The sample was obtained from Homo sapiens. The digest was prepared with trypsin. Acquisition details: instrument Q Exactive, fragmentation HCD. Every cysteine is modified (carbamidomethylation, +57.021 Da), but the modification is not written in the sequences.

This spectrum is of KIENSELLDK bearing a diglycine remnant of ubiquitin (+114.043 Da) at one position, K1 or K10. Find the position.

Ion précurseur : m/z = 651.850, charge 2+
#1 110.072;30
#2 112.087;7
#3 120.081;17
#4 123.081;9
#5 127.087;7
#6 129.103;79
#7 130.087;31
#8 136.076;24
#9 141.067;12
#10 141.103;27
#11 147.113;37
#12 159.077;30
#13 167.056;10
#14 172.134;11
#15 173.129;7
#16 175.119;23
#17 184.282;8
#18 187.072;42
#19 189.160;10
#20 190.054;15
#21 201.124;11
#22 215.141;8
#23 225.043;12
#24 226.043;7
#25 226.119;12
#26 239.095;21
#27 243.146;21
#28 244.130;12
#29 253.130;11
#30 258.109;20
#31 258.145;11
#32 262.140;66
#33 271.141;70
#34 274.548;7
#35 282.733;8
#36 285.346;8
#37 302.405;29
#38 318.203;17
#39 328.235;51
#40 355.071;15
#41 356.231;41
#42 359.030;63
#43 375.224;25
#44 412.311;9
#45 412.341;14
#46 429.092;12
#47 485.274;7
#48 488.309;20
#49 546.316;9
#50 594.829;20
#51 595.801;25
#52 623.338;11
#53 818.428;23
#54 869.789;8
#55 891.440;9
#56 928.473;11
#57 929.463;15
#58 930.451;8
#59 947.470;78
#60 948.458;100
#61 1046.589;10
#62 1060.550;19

It is K1, and not K10, that fits y2 at 262.140, b2 at 356.231 and y8 at 947.470. The answer is K1, corresponding to K(+114.04)IENSELLDK.

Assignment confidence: near certain, 99%
Peak labels:
  129.103 y1-H2O
  130.087 y1-NH3
  147.113 y1
  244.130 y2-H2O
  262.140 y2
  328.235 a2
  356.231 b2
  375.224 y3
  485.274 b3
  488.309 y4
  818.428 y7
  928.473 b7
  929.463 y8-H2O
  930.451 y8-NH3
  947.470 y8
  1060.550 y9